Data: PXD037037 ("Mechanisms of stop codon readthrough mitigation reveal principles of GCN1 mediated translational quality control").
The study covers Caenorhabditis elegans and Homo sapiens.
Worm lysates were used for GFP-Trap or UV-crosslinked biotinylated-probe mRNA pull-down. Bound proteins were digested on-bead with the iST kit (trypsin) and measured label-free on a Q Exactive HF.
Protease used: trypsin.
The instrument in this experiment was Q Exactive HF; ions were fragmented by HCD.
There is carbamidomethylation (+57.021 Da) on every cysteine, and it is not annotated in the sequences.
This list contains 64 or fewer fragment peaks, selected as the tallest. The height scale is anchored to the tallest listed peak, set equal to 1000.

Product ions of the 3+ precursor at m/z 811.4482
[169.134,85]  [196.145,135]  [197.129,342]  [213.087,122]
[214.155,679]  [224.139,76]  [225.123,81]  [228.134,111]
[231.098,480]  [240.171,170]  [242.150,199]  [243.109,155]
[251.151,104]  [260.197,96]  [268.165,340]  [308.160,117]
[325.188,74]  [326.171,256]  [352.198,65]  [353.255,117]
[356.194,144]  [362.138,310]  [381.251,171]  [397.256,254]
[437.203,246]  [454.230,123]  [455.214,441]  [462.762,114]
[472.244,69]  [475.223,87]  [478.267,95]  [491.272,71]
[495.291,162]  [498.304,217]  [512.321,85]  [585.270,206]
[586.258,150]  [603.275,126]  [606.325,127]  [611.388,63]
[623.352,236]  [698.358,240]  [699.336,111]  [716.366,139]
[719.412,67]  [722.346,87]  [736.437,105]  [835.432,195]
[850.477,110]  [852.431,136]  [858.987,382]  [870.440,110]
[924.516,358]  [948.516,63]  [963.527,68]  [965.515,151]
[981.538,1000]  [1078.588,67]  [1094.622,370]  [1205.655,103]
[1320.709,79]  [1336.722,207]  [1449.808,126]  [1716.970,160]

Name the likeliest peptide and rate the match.
QITEMLPGILNQLGPESLTHLK
Confidence in the match: very high, 99%

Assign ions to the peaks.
{"213.09": "TE-H2O internal", "214.16": "a2", "224.14": "b2-H2O", "225.12": "b2-NH3", "228.13": "LN internal", "231.10": "TE internal", "242.15": "b2", "243.11": "NQ internal", "251.15": "HL internal", "260.20": "y2", "268.17": "LPG internal", "325.19": "b3-H2O", "326.17": "b3-NH3", "352.20": "LTH internal", "356.19": "LNQ internal", "362.14": "TEM internal", "381.25": "LPGI internal", "397.26": "y3", "454.23": "b4-H2O", "455.21": "b4-NH3", "462.76": "y8(2+)", "472.24": "b4", "475.22": "ITEM internal", "491.27": "y9(2+)", "495.29": "PGILN internal", "498.30": "y4", "585.27": "b5-H2O", "586.26": "b5-NH3", "611.39": "y5", "623.35": "PGILNQ internal", "698.36": "b6-H2O", "699.34": "b6-NH3", "716.37": "b6", "850.48": "y16-NH3(2+)", "852.43": "b8-H2O", "858.99": "y16(2+)", "870.44": "b8", "924.52": "y8", "963.53": "y9-H2O", "965.52": "b9-H2O", "981.54": "y9", "1078.59": "b10-H2O", "1094.62": "y10", "1205.66": "y11-NH3", "1320.71": "b12-H2O", "1336.72": "y12", "1449.81": "y13", "1716.97": "y16"}